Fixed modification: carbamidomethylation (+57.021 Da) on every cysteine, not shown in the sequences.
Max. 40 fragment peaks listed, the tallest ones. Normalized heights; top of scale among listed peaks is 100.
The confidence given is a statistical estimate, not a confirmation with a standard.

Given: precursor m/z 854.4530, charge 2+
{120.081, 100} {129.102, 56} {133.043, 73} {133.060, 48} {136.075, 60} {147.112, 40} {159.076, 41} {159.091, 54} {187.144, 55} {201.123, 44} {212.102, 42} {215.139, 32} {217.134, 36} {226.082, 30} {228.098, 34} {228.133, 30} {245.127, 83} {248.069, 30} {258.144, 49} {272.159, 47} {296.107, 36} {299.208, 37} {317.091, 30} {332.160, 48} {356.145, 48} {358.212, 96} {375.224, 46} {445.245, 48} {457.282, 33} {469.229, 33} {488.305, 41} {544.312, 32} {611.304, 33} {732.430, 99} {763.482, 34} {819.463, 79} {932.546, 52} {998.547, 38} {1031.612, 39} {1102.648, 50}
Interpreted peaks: 120.081 = Imm-F, 732.430 = y6, 358.212 = internal PFL, 819.463 = y7, 133.043 = Imm-C(cam), 129.102 = y1-H2O, 932.546 = y8, 1102.648 = y10, 258.144 = y2-H2O, 332.160 = internal SPF, 445.245 = internal ISPF, 272.159 = internal SLA, 375.224 = y3, 159.076 = b2, 488.305 = y4, 147.112 = y1, 1031.612 = y9, 228.098 = b3-H2O, 457.282 = internal PFLV
Best match: ASSCSLAVISPFLVEK [0.99]
Mods: only the fixed ones; Elemental formula: C76H126N18O24S; Monoisotopic mass: 1706.8913 Da; Backbone bonds with an ion: 9 of 15; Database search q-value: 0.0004; Organism: Mus musculus; Order taken from the database: A1-S2, S3-L6, P11-F12, V14-E15

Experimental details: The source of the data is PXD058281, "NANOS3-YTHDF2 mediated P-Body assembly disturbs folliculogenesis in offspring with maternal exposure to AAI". In terms of species, the sample is from Mus musculus. The sample: extract: DDX6 immunoprecipitation. Protein digestion was performed with trypsin. For these measurements the instrument was Q Exactive HF and fragmentation was done by HCD.